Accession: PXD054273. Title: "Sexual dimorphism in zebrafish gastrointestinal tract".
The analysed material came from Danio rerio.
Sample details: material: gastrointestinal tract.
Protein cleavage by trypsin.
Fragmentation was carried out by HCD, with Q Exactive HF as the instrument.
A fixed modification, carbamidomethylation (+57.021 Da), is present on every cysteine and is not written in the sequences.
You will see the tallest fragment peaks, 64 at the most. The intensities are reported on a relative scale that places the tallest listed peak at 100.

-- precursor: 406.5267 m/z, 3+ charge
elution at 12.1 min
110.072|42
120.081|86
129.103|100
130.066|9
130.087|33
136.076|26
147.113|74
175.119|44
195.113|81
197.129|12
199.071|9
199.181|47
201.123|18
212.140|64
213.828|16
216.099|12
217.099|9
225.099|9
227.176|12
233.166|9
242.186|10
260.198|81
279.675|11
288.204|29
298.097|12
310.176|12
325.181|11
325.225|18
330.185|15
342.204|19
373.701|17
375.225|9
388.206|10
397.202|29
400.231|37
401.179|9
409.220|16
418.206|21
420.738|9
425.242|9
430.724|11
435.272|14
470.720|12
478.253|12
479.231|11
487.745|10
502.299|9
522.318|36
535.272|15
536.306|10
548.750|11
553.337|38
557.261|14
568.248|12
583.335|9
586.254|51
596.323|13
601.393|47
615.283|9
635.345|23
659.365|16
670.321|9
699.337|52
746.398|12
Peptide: NENNSHSFLR
Probability correct: 0.99
PTMs: none | Calculated mass: 1216.5585 Da | Intensity explained: 21% | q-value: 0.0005 | From protein: Sister chromatid cohesion protein PDS5 homolog A (pds5a, A1L1F4) | Position in protein: 1037-1046 | Organism: Danio rerio | Order not shown by the fragments: N1-E2, H6-S7
Peak labels: 110.072 = imm(H), 120.081 = imm(F), 175.119 = y1, 216.099 = a2, 288.204 = y2, 330.185 = y5++, 373.701 = y6++, 430.724 = y7++, 435.272 = y3, 479.231 = y8-NH3++, 487.745 = y8++, 659.365 = y5, 746.398 = y6